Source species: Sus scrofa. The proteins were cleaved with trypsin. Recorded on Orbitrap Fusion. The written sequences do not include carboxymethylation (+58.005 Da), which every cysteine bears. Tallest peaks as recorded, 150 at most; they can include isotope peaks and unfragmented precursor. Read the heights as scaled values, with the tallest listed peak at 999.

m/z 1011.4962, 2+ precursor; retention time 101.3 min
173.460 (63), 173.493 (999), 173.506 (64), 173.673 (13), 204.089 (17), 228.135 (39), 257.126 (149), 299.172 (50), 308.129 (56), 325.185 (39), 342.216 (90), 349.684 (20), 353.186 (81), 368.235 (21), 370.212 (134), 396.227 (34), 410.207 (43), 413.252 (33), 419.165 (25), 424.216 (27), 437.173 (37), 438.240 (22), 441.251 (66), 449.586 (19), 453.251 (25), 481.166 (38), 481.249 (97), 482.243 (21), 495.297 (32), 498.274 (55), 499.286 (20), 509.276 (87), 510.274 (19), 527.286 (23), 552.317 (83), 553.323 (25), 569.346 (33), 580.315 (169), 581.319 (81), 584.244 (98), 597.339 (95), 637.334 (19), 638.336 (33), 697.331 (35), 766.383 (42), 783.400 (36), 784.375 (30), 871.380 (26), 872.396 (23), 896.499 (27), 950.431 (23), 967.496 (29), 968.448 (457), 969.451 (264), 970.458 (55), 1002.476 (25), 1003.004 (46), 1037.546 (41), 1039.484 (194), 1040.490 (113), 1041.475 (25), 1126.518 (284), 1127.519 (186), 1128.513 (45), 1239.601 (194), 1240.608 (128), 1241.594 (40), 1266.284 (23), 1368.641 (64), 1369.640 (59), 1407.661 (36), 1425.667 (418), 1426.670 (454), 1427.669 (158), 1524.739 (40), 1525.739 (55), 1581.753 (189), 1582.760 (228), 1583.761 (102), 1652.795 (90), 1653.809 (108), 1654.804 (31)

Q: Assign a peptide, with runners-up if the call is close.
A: AANLAGVGELSAPSSLFECK (0.99)

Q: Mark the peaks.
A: 308.129 y2, 437.173 y3, 584.244 y4, 697.331 y5, 968.448 y8, 1039.484 y9, 1126.518 y10, 1239.601 y11, 1368.641 y12, 1425.667 y13, 1524.739 y14, 1581.753 y15, 1652.795 y16, 257.126 b3, 370.212 b4, 441.251 b5, 498.274 b6, 597.339 b7, 783.400 b9, 896.499 b10, 419.165 y3-H2O, 950.431 y8-H2O, 1407.661 y13-H2O, 353.186 b4-NH3, 424.216 b5-NH3, 481.249 b6-NH3, 580.315 b7-NH3, 637.334 b8-NH3, 766.383 b9-NH3, 1037.546 b12-NH3, 342.216 a4, 413.252 a5, 569.346 a7, 228.135 int(NL), 299.172 int(ANL), 581.319 b7-NH3 isotope, 969.451 y8 isotope, 970.458 y8 2nd isotope, 1040.490 y9 isotope, 1127.519 y10 isotope, 1128.513 y10 2nd isotope, 1240.608 y11 isotope, 1369.640 y12 isotope, 1426.670 y13 isotope, 1427.669 y13 2nd isotope, 1525.739 y14 isotope, 1582.760 y15 isotope, 1583.761 y15 2nd isotope, 1653.809 y16 isotope, 1654.804 y16 2nd isotope

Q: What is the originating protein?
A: Myomesin-3 (MYOM3, A0A4X1VZ22), residues 936 to 955; it is shared, with other genes numbering 1.

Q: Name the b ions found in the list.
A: b3, b4, b5, b6, b7, b9 and b10.